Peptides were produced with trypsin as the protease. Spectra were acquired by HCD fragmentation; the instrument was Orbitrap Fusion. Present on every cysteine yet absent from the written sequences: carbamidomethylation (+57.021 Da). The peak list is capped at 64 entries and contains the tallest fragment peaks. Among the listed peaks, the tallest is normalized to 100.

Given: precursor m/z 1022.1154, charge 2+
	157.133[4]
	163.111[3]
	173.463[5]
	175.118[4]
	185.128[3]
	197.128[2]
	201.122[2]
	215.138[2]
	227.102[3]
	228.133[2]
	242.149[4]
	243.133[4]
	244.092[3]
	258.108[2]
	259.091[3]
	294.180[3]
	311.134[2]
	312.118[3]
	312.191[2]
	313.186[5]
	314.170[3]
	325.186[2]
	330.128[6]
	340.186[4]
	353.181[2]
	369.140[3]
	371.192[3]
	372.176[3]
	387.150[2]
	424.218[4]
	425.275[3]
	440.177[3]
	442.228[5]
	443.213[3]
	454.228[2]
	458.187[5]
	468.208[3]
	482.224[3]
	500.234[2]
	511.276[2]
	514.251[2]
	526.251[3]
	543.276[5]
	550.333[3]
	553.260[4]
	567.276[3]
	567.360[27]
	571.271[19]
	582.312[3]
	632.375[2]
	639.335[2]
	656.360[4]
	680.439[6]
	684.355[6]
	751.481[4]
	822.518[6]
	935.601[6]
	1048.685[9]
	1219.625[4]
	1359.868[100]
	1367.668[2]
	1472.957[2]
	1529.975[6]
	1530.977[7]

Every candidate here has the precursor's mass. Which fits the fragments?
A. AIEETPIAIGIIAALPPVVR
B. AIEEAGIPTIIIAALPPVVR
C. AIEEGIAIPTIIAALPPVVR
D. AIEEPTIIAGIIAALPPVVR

Chosen: B (AIEEAGIPTIIIAALPPVVR).

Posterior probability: 99%
Explained peaks: 157.133 is a2; 175.118 is y1; 185.128 is b2; 197.128 is int. PV; 215.138 is int. TI; 242.149 is int. AGI; 243.133 is int. IE; 258.108 is int. EAG; 259.091 is int. EE; 294.180 is int. PPV; 312.118 is int. EEA-H2O; 312.191 is int. IPT; 314.170 is b3; 330.128 is int. EEA; 371.192 is int. EAGI; 372.176 is int. IEE; 387.150 is int. EEAG; 425.275 is int. IPTI; 443.213 is b4; 514.251 is b5; 543.276 is a6; 550.333 is y5-NH3; 553.260 is b6-H2O; 567.360 is y5; 571.271 is b6; 656.360 is a7; 680.439 is y6; 684.355 is b7; 751.481 is y7; 822.518 is y8; 935.601 is y9; 1048.685 is y10; 1359.868 is y13; 1472.957 is y14; 1529.975 is y15; 1530.977 is y15 iso1